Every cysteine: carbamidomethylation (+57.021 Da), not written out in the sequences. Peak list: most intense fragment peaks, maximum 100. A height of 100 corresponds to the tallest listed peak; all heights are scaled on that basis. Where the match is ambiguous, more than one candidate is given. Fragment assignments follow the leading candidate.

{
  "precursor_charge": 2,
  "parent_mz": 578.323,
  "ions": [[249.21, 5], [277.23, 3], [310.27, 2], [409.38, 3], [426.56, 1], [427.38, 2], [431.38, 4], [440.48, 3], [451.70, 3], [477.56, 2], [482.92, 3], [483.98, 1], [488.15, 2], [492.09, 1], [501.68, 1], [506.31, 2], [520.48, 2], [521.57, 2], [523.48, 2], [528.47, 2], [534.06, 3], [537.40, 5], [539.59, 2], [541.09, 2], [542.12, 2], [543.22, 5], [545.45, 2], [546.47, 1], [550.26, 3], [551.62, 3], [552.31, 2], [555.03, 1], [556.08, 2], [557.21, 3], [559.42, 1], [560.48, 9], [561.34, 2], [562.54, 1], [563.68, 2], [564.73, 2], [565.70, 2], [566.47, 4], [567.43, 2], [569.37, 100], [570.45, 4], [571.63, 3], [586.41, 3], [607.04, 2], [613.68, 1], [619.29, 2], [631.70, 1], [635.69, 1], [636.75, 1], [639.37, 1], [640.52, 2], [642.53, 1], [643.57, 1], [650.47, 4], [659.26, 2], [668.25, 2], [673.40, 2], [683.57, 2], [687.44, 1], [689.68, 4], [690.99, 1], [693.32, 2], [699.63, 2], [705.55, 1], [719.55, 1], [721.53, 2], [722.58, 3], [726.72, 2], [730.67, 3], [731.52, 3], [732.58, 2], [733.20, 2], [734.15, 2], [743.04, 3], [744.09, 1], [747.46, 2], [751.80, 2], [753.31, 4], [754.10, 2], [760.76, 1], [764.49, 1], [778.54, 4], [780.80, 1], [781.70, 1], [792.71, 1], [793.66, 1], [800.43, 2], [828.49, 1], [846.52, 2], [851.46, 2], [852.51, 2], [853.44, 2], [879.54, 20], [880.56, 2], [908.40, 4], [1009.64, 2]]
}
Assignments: 249.21: a(2) | 277.23: b(2) | 409.38: y(3) | 537.40: y(4) | 569.37: parent-H2O 2+ | 650.47: y(5) | 747.46: b(6) | 778.54: y(6) | 879.54: y(7) | 880.56: y(7) M+1
Rank 1: LYTQLQVYK (99%)
Modifications: none | Elemental formula: C55H86N12O15 | Calculated monoisotopic mass: 1154.6336 Da | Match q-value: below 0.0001 | Neutral mass: 1154.631 Da

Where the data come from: The sample analysed here came from Magallana gigas. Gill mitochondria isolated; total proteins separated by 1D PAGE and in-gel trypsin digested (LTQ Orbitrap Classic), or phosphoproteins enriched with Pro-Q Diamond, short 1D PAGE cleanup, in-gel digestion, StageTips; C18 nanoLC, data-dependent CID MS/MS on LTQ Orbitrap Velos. The peptides result from digestion with trypsin. MS2 resolution: low (0.5 m/z tolerance).